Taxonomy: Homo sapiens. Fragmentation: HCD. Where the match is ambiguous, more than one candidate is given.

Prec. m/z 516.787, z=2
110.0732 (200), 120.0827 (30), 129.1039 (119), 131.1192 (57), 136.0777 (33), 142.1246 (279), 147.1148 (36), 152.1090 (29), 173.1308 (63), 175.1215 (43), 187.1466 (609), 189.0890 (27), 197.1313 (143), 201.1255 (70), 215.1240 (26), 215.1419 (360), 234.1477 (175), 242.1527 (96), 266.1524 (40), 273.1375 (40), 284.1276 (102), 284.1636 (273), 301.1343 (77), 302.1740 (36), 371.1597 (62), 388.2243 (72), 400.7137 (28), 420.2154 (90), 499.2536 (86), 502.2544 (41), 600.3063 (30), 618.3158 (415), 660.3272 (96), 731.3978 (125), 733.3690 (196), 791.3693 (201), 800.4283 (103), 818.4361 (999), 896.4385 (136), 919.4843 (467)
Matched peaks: 147.1148 is y1, 234.1477 is y2, 420.2154 is y4, 618.3158 is y6, 731.3978 is y7, 818.4361 is y8, 919.4843 is y9, 215.1419 is b2, 302.1740 is b3, 129.1039 is y1-H2O, 499.2536 is y5-H2O, 600.3063 is y6-H2O, 800.4283 is y8-H2O, 400.7137 is y8-H2O 2+, 197.1313 is b2-H2O, 284.1636 is b3-H2O, 187.1466 is a2, 173.1308 is int. SL-CO, 189.0890 is int. TS, 201.1255 is int. SL, 284.1276 is int. PGE, 371.1597 is int. PGES
Putative peptide: ITSLTPGESK
Probability: 99%
Modified residues: none
Formula: C44H77N11O17
Calculated monoisotopic mass: 1031.5499 Da
Bonds covered: 7 of 9
Order not fixed by the main ion series: T5-P6, G7-E8